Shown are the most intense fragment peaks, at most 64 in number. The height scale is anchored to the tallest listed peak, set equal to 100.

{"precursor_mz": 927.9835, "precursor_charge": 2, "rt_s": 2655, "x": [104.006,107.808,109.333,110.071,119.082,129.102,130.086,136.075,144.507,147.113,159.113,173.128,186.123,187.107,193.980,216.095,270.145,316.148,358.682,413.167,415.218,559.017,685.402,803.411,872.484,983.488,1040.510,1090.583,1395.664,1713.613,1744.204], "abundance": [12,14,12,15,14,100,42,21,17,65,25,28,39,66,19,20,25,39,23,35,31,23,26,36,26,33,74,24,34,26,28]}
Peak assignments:
110.071	immonium H
129.102	y1-H2O
130.086	y1-NH3
147.113	y1
159.113	a2
187.107	b2
316.148	internal SLD
413.167	internal PEE[Carbamidomethyl]
415.218	b4
872.484	y7
983.488	b9
1090.583	y9
1395.664	b12
Proposed peptide: VSLDVNHFAPEE[Carbamidomethyl]LTVK
Est. probability: 20%
Also possible: VSLDVNHFAPE[Carbamidomethyl]ELTVK - 20%
Observed mass: 1853.952 Da

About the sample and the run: This sample is of Mus musculus origin. The sample: material: keratinocytes; genotype: Cre-inducible TurboID-MAP3K1 transgenic. The digestion used trypsin. Fragmentation by HCD; spectra measured on Orbitrap Eclipse.